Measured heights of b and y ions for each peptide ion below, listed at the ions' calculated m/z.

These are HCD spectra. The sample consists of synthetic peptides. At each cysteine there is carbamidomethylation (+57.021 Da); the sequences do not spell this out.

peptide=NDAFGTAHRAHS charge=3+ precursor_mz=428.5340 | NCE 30
106.0499 ... 1100 = y1
230.0771 ... 3301 = b2
243.1088 ... 800 = y2
301.1143 ... 1300 = b3
304.1566 ... 1200 = y5²⁺
339.6751 ... 1100 = y6²⁺
390.1990 ... 2600 = y7²⁺
418.7097 ... 10000 = y8²⁺
470.2470 ... 900 = y4
492.2439 ... 8398 = y9²⁺
527.7625 ... 3101 = y10²⁺
585.2759 ... 1200 = y11²⁺
607.3059 ... 2400 = y5
678.3430 ... 1400 = y6
779.3907 ... 500 = y7
836.4122 ... 1500 = y8

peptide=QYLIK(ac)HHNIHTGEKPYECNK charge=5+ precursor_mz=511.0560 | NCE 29
147.1128 ... 3000 = y1
261.1557 ... 1100 = y2
292.1292 ... 400 = b2
405.2133 ... 1100 = b3
405.6762 ... 7700 = y6²⁺
409.1888 ... 500 = y10³⁺
421.1864 ... 2600 = y3
454.8751 ... 3000 = y11³⁺
469.7237 ... 1600 = y7²⁺
518.2973 ... 400 = b4
530.5840 ... 1300 = y13³⁺
550.2290 ... 3799 = y4
562.7557 ... 4299 = y9²⁺
576.2704 ... 5898 = y14³⁺
613.2795 ... 10000 = y10²⁺
621.9567 ... 9502 = y15³⁺
678.6585 ... 7700 = y16³⁺
681.8090 ... 3999 = y11²⁺
711.0288 ... 600 = b17³⁺
713.2923 ... 3701 = y5
716.3532 ... 4700 = y17³⁺
738.3510 ... 1000 = y12²⁺
795.3725 ... 1500 = y13²⁺
810.3451 ... 10000 = y6
863.9019 ... 1200 = y14²⁺
1124.5040 ... 300 = y9
1225.5518 ... 500 = y10

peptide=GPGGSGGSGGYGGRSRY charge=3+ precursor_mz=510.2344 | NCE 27
155.0815 ... 1200 = b2
212.1030 ... 600 = b3
269.1244 ... 600 = b4
356.1565 ... 400 = b5
486.7359 ... 200 = y9²⁺
530.2520 ... 300 = y10²⁺
558.7627 ... 1000 = y11²⁺
587.2734 ... 3401 = y12²⁺
630.7894 ... 2800 = y13²⁺
659.3002 ... 2400 = y14²⁺
687.8109 ... 10000 = y15²⁺

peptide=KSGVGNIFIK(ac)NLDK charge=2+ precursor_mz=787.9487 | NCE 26
147.1128 ... 3899 = y1
216.1343 ... 1600 = b2
262.1397 ... 5298 = y2
273.1557 ... 600 = b3
372.2242 ... 2700 = b4
375.2238 ... 2600 = y3
429.2456 ... 900 = b5
489.2667 ... 5098 = y4
543.2885 ... 1200 = b6
543.8190 ... 600 = b10²⁺
600.8404 ... 1300 = b11²⁺
656.3726 ... 3999 = b7
657.3824 ... 1700 = b12²⁺
659.3723 ... 7100 = y5
680.3852 ... 500 = y12²⁺
714.8959 ... 1300 = b13²⁺
723.9012 ... 1899 = y13²⁺
772.4564 ... 4700 = y6
803.4410 ... 2900 = b8
916.5251 ... 4800 = b9
919.5247 ... 10000 = y7
1032.6088 ... 2900 = y8
1086.6306 ... 3201 = b10
1146.6517 ... 1899 = y9
1200.6736 ... 1899 = b11
1203.6732 ... 7402 = y10
1302.7416 ... 700 = y11
1313.7576 ... 2000 = b12
1359.7631 ... 3501 = y12
1428.7845 ... 3601 = b13
1446.7952 ... 6001 = y13

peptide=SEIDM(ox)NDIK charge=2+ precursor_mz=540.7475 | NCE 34
147.1128 ... 1801 = y1
217.0819 ... 10000 = b2
260.1969 ... 3301 = y2
330.1660 ... 300 = b3
375.2238 ... 700 = y3
432.7102 ... 500 = y7²⁺
445.1929 ... 300 = b4
489.2667 ... 1300 = y4
636.3021 ... 2300 = y5
751.3291 ... 7202 = y6
864.4131 ... 5400 = y7

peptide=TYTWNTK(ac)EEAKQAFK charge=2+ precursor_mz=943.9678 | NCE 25
147.1128 ... 500 = y1
265.1183 ... 1200 = b2
294.1812 ... 1801 = y2
365.2183 ... 1200 = y3
366.1660 ... 1600 = b3
493.2769 ... 1100 = y4
621.3719 ... 900 = y5
668.3488 ... 500 = y11²⁺
692.4090 ... 1000 = y6
761.3884 ... 4600 = y12²⁺
797.3808 ... 900 = b13²⁺
811.9123 ... 10000 = y13²⁺
821.4516 ... 1500 = y7
870.9150 ... 400 = b14²⁺
893.4440 ... 900 = y14²⁺
950.4942 ... 1801 = y8
1120.5997 ... 2200 = y9
1221.6473 ... 2400 = y10
1335.6903 ... 3201 = y11
1521.7697 ... 1100 = y12
1522.7173 ... 900 = b12
1593.7544 ... 800 = b13
1622.8173 ... 1100 = y13

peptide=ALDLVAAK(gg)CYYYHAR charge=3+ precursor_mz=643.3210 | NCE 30
175.1190 ... 1600 = y1
185.1284 ... 3301 = b2
246.1561 ... 1600 = y2
300.1554 ... 7500 = b3
383.2150 ... 2000 = y3
413.2395 ... 1400 = b4
512.3079 ... 500 = b5
516.7214 ... 400 = y7²⁺
546.2783 ... 3101 = y4
637.7904 ... 3301 = y8²⁺
673.3090 ... 5200 = y9²⁺
708.8275 ... 10000 = y10²⁺
709.3416 ... 8901 = y5
758.3617 ... 5298 = y11²⁺
814.9037 ... 2100 = y12²⁺
872.4050 ... 7002 = y6
1032.4357 ... 5200 = y7
1274.5735 ... 1100 = y8
1345.6106 ... 1000 = y9
1416.6477 ... 1000 = y10

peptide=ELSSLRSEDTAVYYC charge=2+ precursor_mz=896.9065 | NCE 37
179.0485 ... 10000 = y1
243.1339 ... 300 = b2
342.1118 ... 5298 = y2
505.1751 ... 300 = y3
559.7698 ... 200 = b10²⁺
686.3832 ... 400 = b6
773.4152 ... 100 = b7
902.4578 ... 400 = b8
1017.4847 ... 2800 = b9
1118.5323 ... 700 = b10
1189.5696 ... 2600 = b11
1288.6379 ... 2000 = b12
1451.7013 ... 800 = b13

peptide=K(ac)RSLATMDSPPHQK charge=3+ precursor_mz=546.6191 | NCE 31
147.1128 ... 1100 = y1
275.1714 ... 1100 = y2
299.6872 ... 600 = b5²⁺
303.6715 ... 3999 = y5²⁺
327.2139 ... 1300 = b2
347.1876 ... 1899 = y6²⁺
350.2110 ... 2400 = b6²⁺
404.7010 ... 300 = y7²⁺
412.2303 ... 1801 = y3
414.2459 ... 200 = b3
415.7313 ... 300 = b7²⁺
470.2213 ... 600 = y8²⁺
473.2448 ... 1300 = b8²⁺
509.2831 ... 4500 = y4
516.7607 ... 600 = b9²⁺
520.7451 ... 200 = y9²⁺
527.3300 ... 2700 = b4
565.2872 ... 200 = b10²⁺
598.3671 ... 8701 = b5
606.3358 ... 9800 = y5
693.3679 ... 6001 = y6
699.4148 ... 10000 = b6
746.3723 ... 700 = b13²⁺
808.3948 ... 7402 = y7
830.4553 ... 2100 = b7
939.4353 ... 2400 = y8
945.4822 ... 3899 = b8
1032.5143 ... 2000 = b9
1040.4829 ... 500 = y9